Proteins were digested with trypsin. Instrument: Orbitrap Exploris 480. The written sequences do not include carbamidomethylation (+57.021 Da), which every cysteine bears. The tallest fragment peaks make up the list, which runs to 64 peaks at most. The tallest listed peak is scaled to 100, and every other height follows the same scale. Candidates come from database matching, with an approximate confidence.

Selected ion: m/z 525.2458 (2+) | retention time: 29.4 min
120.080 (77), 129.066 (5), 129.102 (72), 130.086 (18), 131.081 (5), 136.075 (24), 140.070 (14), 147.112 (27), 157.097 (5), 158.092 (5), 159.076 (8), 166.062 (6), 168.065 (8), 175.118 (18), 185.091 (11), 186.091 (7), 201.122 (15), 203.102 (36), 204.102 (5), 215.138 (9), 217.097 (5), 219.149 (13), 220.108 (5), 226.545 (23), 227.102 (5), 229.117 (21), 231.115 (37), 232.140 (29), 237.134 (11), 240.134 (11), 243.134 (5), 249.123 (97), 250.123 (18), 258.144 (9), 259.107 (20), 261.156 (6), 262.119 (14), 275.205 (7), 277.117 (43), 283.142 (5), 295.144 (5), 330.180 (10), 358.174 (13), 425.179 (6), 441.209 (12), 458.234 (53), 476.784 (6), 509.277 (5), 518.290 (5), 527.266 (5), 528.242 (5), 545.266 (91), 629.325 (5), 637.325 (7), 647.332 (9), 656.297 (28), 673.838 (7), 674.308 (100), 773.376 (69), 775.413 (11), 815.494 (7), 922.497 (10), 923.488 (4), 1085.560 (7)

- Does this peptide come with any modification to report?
  None to report.

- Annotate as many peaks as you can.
  674.308 is y6 | 249.123 is a2 | 545.266 is y5 | 120.080 is Imm-F | 773.376 is y7 | 458.234 is y4 | 277.117 is b2 | 232.140 is y2 | 656.297 is y6-H2O | 229.117 is internal VE | 259.107 is b2-H2O | 175.118 is y1 | 201.122 is internal VE-CO | 358.174 is b3-H2O | 441.209 is y4-NH3 | 185.091 is internal SP | 158.092 is y1-NH3 | 157.097 is internal SP-CO | 528.242 is y5-NH3 | 227.102 is internal PE

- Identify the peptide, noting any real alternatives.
  EFVESPEGR
Certainty: high, 99%

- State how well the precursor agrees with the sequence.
  Error in ppm: -5.2 (calculated m/z 525.2485).

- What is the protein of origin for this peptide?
  Ribosomal RNA small subunit methyltransferase E (Ferpe_0411, H9UAK8), residues 65 to 73.

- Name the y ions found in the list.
  y1, y2, y4, y5, y6 and y7.